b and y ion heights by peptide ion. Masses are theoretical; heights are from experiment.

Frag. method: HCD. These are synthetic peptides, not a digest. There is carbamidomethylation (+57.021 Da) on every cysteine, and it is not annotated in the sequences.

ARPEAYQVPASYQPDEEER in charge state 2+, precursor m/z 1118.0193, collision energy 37
175.119  0.69 (y1)
228.146  0.34 (b2)
304.162  0.55 (y2)
325.198  0.05 (b3)
433.204  0.32 (y3)
454.241  0.28 (b4)
525.278  0.09 (b5)
562.247  1.00 (y4)
688.341  0.21 (b6)
774.326  0.28 (y6)
816.400  0.29 (b7)
902.385  0.06 (y7)
915.468  0.34 (b8)
1065.448  0.09 (y8)
1082.501  0.04 (y18^2)
1083.558  0.04 (b10)
1152.480  0.07 (y9)
1170.590  0.09 (b11)
1223.517  0.05 (y10)
1320.570  0.93 (y11)
1333.654  0.11 (b12)
1419.639  0.16 (y12)
1461.712  0.24 (b13)
1547.697  0.06 (y13)
1673.792  0.38 (b15)
1710.761  0.11 (y14)
1781.798  0.11 (y15)
1802.834  0.08 (b16)
1931.877  0.09 (b17)

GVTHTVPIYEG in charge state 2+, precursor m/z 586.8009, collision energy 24
205.082  0.33 (y2)
346.690  0.15 (b7^2)
368.145  0.40 (y3)
395.204  0.02 (b4)
403.232  0.07 (b8^2)
484.764  0.46 (b9^2)
496.251  0.07 (b5)
549.285  0.33 (b10^2)
578.282  0.32 (y5)
595.320  0.62 (b6)
692.373  0.05 (b7)
805.457  1.00 (b8)
968.520  0.66 (b9)

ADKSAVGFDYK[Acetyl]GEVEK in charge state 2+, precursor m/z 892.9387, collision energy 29
147.113  0.08 (y1)
276.155  0.09 (y2)
315.166  0.12 (b3)
375.224  0.07 (y3)
402.198  0.18 (b4)
473.235  0.24 (b5)
504.266  0.03 (y4)
561.288  0.26 (y5)
572.304  0.33 (b6)
731.393  0.14 (y6)
776.394  0.03 (b8)
799.907  0.24 (y14^2)
857.420  0.03 (y15^2)
891.421  0.04 (b9)
894.457  0.24 (y7)
1009.484  0.22 (y8)
1156.552  0.19 (y9)
1213.573  1.00 (y10)
1224.589  0.04 (b11)
1312.642  0.38 (y11)
1383.679  0.24 (y12)
1410.654  0.03 (b13)
1470.711  0.27 (y13)

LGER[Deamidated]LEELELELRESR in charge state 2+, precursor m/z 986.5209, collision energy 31
171.113  0.02 (b2)
175.119  0.26 (y1)
262.151  1.00 (y2)
300.155  0.14 (b3)
391.194  0.17 (y3)
457.241  0.09 (b4)
547.295  0.07 (y4)
572.820  0.19 (y9^2)
637.341  0.43 (y10^2)
660.379  0.46 (y5)
699.367  0.04 (b6)
701.862  0.11 (y11^2)
758.404  0.41 (y12^2)
789.421  0.07 (y6)
836.947  0.27 (y13^2)
901.468  0.08 (y14^2)
902.505  0.34 (y7)
1031.548  0.15 (y8)
1070.536  0.03 (b9)
1144.632  0.18 (y9)
1312.663  0.03 (b11)
1402.717  0.14 (y11)
1515.801  0.03 (y12)
1710.891  0.07 (b14)

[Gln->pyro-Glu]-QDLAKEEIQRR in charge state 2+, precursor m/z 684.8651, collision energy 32
175.119  0.82 (y1)
331.220  0.02 (y2)
340.150  0.11 (b3)
351.206  0.03 (y5^2)
411.187  0.42 (b4)
415.728  0.05 (y6^2)
459.279  0.02 (y3)
479.775  0.09 (y7^2)
515.294  0.12 (y8^2)
571.836  1.00 (y9^2)
597.809  0.02 (b10^2)
668.325  0.15 (b6)
701.405  0.11 (y5)
797.368  0.07 (b7)
830.448  0.05 (y6)
910.452  0.02 (b8)
958.543  0.02 (y7)
1194.611  0.11 (b10)

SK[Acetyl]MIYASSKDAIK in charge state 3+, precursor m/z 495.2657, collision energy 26
147.113  0.08 (y1)
258.145  0.33 (b2)
331.234  0.04 (y3)
374.714  0.04 (y7^2)
389.185  0.09 (b3)
410.232  0.03 (y8^2)
446.261  0.02 (y4)
491.764  0.24 (y9^2)
502.269  0.05 (b4)
548.306  0.23 (y10^2)
577.282  0.03 (b10^2)
612.800  0.01 (b11^2)
613.826  1.00 (y11^2)
661.388  0.05 (y6)
665.333  0.03 (b5)
669.342  0.06 (b12^2)
698.879  0.07 (y12^2)
748.420  0.13 (y7)
819.457  0.14 (y8)
982.520  0.18 (y9)
1095.604  0.02 (y10)
1224.593  0.02 (b11)

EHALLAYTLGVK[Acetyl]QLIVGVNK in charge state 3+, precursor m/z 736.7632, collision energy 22
147.113  0.13 (y1)
261.156  0.74 (y2)
360.224  0.20 (y3)
399.711  0.02 (b7^2)
417.246  1.00 (y4)
435.774  0.04 (y8^2)
450.235  0.09 (b8^2)
451.230  0.02 (b4)
506.777  0.03 (b9^2)
516.314  0.68 (y5)
520.827  0.33 (y9^2)
535.287  0.28 (b10^2)
564.314  0.10 (b5)
570.361  0.15 (y10^2)
584.822  0.08 (b11^2)
598.872  0.25 (y11^2)
629.398  0.50 (y6)
635.351  0.18 (b6)
655.414  0.21 (y12^2)
669.874  0.23 (b12^2)
705.938  0.09 (y13^2)
733.904  0.55 (b13^2)
742.482  0.41 (y7)
787.469  0.04 (y14^2)
790.446  0.82 (b14^2)
798.414  0.21 (b7)
846.988  0.53 (b15^2)
870.541  0.61 (y8)
896.522  0.48 (b16^2)
899.462  0.30 (b8)
925.033  0.36 (b17^2)
974.567  0.26 (b18^2)
1012.546  0.21 (b9)
1031.588  0.08 (b19^2)
1040.646  0.53 (y9)
1069.568  0.33 (b10)
1139.715  0.12 (y10)
1168.636  0.28 (b11)
1196.736  0.39 (y11)
1338.742  0.08 (b12)

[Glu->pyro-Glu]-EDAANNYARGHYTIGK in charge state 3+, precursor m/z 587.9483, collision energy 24
204.134  0.11 (y2)
227.066  0.04 (b2)
298.103  0.33 (b3)
317.218  0.03 (y3)
359.698  0.03 (y6^2)
369.140  0.18 (b4)
388.208  0.01 (y7^2)
418.266  0.04 (y4)
466.259  0.12 (y8^2)
483.183  0.05 (b5)
501.778  0.24 (y9^2)
581.329  0.11 (y5)
583.309  0.41 (y10^2)
591.258  0.13 (b11^2)
597.226  0.09 (b6)
640.331  0.60 (y11^2)
672.789  0.04 (b12^2)
697.352  1.00 (y12^2)
718.388  0.01 (y6)
723.313  0.08 (b13^2)
732.871  0.32 (y13^2)
760.290  0.04 (b7)
768.389  0.07 (y14^2)
775.410  0.03 (y7)
779.855  0.05 (b14^2)
808.366  0.12 (b15^2)
1044.449  0.01 (b10)

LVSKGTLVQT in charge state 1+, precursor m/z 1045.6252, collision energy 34
213.160  0.37 (b2)
248.124  0.17 (y2)
300.192  0.15 (b3)
428.287  0.07 (b4)
485.308  0.31 (b5)
586.356  1.00 (b6)
699.440  0.45 (b7)
746.441  0.19 (y7)
798.508  0.34 (b8)
833.473  0.22 (y8)
926.567  0.13 (b9)

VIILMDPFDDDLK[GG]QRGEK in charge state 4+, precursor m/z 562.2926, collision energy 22
147.113  0.02 (y1)
213.160  0.38 (b2)
326.244  0.16 (b3)
439.328  0.14 (b4)
439.885  0.03 (y10^3)
486.783  0.02 (y7^2)
521.258  0.87 (y12^3)
544.296  0.06 (y8^2)
559.601  0.09 (y13^3)
570.368  0.05 (b5)
601.810  0.14 (y9^2)
603.281  0.07 (y14^3)
640.976  0.17 (y15^3)
659.323  0.74 (y10^2)
678.670  0.56 (y16^3)
685.395  0.16 (b6)
732.857  0.29 (y11^2)
781.384  0.83 (y12^2)
838.897  0.40 (y13^2)
904.418  1.00 (y14^2)
960.960  0.18 (y15^2)

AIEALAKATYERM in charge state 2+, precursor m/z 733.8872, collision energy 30
150.058  0.10 (y1)
185.128  0.50 (b2)
306.159  0.11 (y2)
314.171  0.56 (b3)
385.208  0.99 (b4)
449.726  0.05 (y7^2)
485.245  0.09 (y8^2)
498.292  0.29 (b5)
541.787  0.13 (y9^2)
569.329  0.17 (b6)
577.305  0.51 (y10^2)
598.265  0.23 (y4)
641.827  0.64 (y11^2)
659.362  0.16 (b12^2)
697.424  0.02 (b7)
698.369  0.15 (y12^2)
699.313  0.36 (y5)
768.461  0.11 (b8)
770.350  0.97 (y6)
869.509  0.05 (b9)
898.445  0.74 (y7)
969.482  1.00 (y8)
1082.566  0.31 (y9)
1153.603  0.24 (y10)
1282.646  0.26 (y11)